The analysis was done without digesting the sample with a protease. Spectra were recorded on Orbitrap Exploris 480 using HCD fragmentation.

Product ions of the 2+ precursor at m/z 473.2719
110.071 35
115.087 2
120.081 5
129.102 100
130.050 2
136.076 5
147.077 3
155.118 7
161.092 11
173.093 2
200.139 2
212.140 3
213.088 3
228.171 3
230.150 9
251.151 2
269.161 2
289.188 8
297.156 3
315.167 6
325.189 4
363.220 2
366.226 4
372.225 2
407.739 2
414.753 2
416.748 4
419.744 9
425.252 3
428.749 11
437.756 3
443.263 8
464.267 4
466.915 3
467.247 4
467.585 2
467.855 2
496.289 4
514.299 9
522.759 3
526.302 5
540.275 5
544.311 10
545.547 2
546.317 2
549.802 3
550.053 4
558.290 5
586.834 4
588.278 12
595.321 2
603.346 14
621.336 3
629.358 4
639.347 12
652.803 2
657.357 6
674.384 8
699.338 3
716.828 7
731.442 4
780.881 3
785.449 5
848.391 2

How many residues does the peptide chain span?
10 residues long.

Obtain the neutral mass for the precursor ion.
944.529 Da, which is the difference m/z − 1.00728 multiplied by 2.

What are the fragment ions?
161.092 (y2+), 289.188 (y3+), 315.167 (int(GGTV)), 325.189 (b3-H2O+), 366.226 (y8++), 407.739 (y9-H2O++), 416.748 (y9++), 419.744 (b9-H2O++), 428.749 (b9++), 464.267 (precursor-H2O++), 540.275 (b6-H2O+), 558.290 (b6+), 603.346 (y7+), 629.358 (a7+), 639.347 (b7-H2O+), 657.357 (b7+), 731.442 (y8+), 785.449 (b8+)

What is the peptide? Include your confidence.
[Acetyl]-ATKGGTVKAA, very strong, 99%